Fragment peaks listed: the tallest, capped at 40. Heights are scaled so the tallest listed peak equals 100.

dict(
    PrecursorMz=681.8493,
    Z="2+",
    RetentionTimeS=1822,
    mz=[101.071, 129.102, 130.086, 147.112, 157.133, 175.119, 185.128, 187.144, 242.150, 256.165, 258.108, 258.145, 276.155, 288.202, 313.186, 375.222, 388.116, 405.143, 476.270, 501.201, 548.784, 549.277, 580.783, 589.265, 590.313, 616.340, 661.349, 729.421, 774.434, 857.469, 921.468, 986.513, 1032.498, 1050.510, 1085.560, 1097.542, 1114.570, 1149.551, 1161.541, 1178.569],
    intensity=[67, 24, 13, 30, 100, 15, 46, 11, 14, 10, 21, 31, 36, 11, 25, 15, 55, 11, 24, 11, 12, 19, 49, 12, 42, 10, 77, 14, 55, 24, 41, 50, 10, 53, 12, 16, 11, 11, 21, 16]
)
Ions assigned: 147.112 is y1, 276.155 is y2, 375.222 is y3, 476.270 is y4, 590.313 is y5, 661.349 is y6, 774.434 is y7, 921.468 is y8, 1050.510 is y9, 1178.569 is y10, 185.128 is b2, 313.186 is b3, 589.265 is b5, 129.102 is y1-H2O, 130.086 is y1-NH3, 258.145 is y2-H2O, 857.469 is y8-CH4SO, 986.513 is y9-CH4SO, 1032.498 is y9-H2O, 1114.570 is y10-CH4SO, 1161.541 is y10-NH3, 580.783 is y10-H2O++, 157.133 is a2, 242.150 is int(LQ), 258.108 is int(QE), 405.143 is int(QEM[Oxidation]), 101.071 is Imm-Q
Candidates:
- ALQEM[Oxidation]LANTVEK | 99%
Chemical formula: C57H99N15O21S
Precursor mass error: -1.5 ppm
Intensity explained: 82%
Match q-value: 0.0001
Protein: Ryanodine receptor 2 (RYR2, Q92736)
Protein positions: 77-88
Residues whose order the peaks leave open: A1-L2

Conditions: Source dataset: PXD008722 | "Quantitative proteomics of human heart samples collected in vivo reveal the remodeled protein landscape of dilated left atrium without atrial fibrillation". Source species: Homo sapiens. Cleaved with trypsin. The mass spectrometer used was Q Exactive, with HCD as the fragmentation method.